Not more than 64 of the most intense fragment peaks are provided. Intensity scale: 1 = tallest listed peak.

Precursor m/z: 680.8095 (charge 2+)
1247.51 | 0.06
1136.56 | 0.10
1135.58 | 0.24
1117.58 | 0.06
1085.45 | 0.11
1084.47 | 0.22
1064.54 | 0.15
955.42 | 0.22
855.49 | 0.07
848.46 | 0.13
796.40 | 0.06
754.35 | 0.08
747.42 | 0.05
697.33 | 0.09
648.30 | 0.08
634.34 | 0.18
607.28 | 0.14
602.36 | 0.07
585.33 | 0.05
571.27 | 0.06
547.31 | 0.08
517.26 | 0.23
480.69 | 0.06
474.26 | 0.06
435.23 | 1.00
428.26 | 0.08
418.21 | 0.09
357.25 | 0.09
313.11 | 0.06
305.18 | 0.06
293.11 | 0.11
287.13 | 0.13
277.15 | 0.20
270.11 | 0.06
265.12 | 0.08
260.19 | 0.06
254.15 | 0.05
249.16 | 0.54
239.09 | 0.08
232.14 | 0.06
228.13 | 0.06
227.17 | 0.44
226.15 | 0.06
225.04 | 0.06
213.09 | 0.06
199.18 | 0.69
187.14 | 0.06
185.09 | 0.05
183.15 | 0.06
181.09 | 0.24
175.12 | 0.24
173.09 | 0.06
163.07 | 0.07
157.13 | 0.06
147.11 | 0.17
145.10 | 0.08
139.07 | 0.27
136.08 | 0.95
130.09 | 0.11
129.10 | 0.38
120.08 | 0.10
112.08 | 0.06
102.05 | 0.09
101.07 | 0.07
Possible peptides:
* IYESNFGDPYR [0.99]
PTMs: none
Bond coverage: 5 of 10
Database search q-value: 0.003
Measured neutral mass: 1359.604 Da
Peptide ends: one end was not made by the enzyme
Order not shown by the fragments: I1-Y2, S4-N5, F6-D8, P9-Y10
Fragment ions: y3 = 435.23, imm. Y = 136.08, a2 = 249.16, y1 = 175.12, y9 = 1084.47, y8 = 955.42, b2 = 277.15, b5 = 607.28, imm. F = 120.08, y3-NH3 = 418.21, imm. E = 102.05, int. GDP = 270.11

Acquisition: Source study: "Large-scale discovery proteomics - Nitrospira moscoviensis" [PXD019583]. Source organism: Nitrospira moscoviensis. Sample details: run type: fraction series; strain: M-1; genome: NZ_CP011801.1; material: cells; medium: NOB mineral salts medium with nitrite; setting: membrane bioreactor, steady state; extract: soluble protein fraction, high pH reversed-phase fractionated; fraction: high pH fraction 3. The digestion used trypsin. Instrument for these spectra: Q Exactive.